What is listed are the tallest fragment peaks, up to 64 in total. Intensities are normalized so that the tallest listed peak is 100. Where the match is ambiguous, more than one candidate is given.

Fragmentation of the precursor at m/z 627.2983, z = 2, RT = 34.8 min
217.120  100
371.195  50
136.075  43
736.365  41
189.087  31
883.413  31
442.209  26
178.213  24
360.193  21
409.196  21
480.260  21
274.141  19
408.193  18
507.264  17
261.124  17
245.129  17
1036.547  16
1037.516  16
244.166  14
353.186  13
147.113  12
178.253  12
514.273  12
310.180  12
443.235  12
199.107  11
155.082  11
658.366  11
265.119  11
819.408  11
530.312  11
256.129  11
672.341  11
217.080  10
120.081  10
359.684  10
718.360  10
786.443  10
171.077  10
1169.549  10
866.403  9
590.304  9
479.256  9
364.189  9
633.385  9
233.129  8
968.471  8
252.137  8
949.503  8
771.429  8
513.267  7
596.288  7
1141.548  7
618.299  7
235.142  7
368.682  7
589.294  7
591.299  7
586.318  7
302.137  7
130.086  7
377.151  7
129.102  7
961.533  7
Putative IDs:
#1 FPYVTQM[Oxidation]PGPT (prob. 99%)
Calculated mass: 1252.5798 Da | Precursor error: +1.8 ppm | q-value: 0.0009 | Protein: C-phycocyanin alpha chain (cpcA, Q1XDA9) | Order not shown by the fragments: F1-P2, T5-Q6, P10-T11
Peak identities: 217.120: y2+ | 274.141: y3+ | 371.195: y4+ | 245.129: b2+ | 408.193: b3+ | 507.264: b4+ | 736.365: b6+ | 883.413: b7+ | 199.107: y2-H2O+ | 256.129: y3-H2O+ | 353.186: y4-H2O+ | 590.304: b5-H2O+ | 718.360: b6-H2O+ | 819.408: b7-CH4SO+ | 618.299: parent-H2O++ | 155.082: int(PG) | 233.129: int(PY-CO) | 252.137: int(PGP) | 261.124: int(PY) | 360.193: int(PYV) | 364.189: int(YVT) | 377.151: int(TQM[Oxidation]) | 120.081: imm(F) | 136.075: imm(Y)

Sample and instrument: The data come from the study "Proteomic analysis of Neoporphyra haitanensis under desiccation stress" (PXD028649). Species of origin: Pyropia haitanensis. The sample: material: thalli; treatment: hydrated (control). Proteins were subjected to digestion with trypsin. Mass spectrometer Orbitrap Fusion Lumos, fragmentation HCD.